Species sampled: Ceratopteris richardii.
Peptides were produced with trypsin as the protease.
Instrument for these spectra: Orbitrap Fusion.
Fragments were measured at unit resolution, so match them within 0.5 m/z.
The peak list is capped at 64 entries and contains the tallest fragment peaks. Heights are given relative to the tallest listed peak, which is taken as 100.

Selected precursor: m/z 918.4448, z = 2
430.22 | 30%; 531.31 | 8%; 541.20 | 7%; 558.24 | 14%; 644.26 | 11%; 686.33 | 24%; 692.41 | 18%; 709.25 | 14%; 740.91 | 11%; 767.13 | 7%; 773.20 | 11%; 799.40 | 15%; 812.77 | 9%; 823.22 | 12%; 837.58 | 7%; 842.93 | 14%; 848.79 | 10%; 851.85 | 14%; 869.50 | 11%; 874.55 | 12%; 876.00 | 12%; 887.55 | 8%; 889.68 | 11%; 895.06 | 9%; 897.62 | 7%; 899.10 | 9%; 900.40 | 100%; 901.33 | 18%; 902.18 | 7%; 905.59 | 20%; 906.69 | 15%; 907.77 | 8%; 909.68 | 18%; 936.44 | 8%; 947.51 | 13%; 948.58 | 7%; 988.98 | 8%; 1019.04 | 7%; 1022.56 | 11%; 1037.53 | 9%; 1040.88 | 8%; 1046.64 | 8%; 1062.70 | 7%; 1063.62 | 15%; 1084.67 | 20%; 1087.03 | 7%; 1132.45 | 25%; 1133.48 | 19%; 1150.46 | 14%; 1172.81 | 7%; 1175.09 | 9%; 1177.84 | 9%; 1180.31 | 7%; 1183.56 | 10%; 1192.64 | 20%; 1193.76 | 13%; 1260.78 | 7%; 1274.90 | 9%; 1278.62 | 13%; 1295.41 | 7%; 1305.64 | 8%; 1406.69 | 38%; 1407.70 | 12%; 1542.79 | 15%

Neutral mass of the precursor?
Subtract 1.00728 from the m/z and multiply the result by 2: 1834.875 Da.

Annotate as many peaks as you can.
y4 430.22, y5 +Q 558.24, y6 +Q 686.33, y7 +I 799.40, y8 +T 900.40, y9 +Y 1063.62, y10 +E 1192.64, y11 +I 1305.64, b4 531.31, b5 +I 644.26, b6 +E 773.20, b7 +Y 936.44, b8 +T 1037.53, b9 +I 1150.46, b10 +Q 1278.62, b11 +Q 1406.69, y5-NH3 541.20, y9-NH3 1046.64, b9-H2O 1132.45, b13-H2O 1542.79, p-H2O++ 909.68, y8 13C 901.33, b9-H2O 13C 1133.48, y10 13C 1193.76, b11 13C 1407.70

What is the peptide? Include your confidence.
GFYYIEYTIQQPGEK (99%)

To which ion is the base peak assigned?
Identity of m/z 900.40: y8 - the last 8 residues (TIQQPGEK), charge 1+.